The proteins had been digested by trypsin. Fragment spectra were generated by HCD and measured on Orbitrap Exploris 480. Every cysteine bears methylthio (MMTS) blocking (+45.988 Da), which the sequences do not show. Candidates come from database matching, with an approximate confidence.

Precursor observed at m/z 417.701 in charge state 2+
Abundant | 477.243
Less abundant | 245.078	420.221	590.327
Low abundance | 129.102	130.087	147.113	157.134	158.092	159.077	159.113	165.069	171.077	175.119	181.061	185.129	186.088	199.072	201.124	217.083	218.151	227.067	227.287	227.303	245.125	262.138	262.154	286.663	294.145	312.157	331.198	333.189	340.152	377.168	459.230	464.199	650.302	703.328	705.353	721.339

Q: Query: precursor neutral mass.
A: Evaluating 2 × (m/z − 1.00728) gives 833.387 Da.

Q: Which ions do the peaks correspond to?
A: 158.092 (y(1)-17) | 159.077 (int SA) | 175.119 (y(1)) | 217.083 (a(2)) | 227.067 (b(2)-18) | 245.078 (b(2)) | 245.125 (y(2)-17) | 262.154 (y(2)) | 286.663 (y(6)-18(2+)) | 333.189 (y(3)) | 340.152 (b(3)-18) | 420.221 (y(4)) | 459.230 (y(5)-18) | 477.243 (y(5)) | 590.327 (y(6)) | 705.353 (y(7))

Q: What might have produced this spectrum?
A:
1. EDIGSASR: 99%

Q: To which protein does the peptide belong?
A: 6-phosphogluconate dehydrogenase, decarboxylating 3, chloroplastic (PGD3, Q9FFR3), residues 316 to 323 (not unique: other genes encoding it, 2).

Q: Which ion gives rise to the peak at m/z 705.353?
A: Peak m/z 705.353 -> y(7): the last 7 residues (DIGSASR), charge 1+.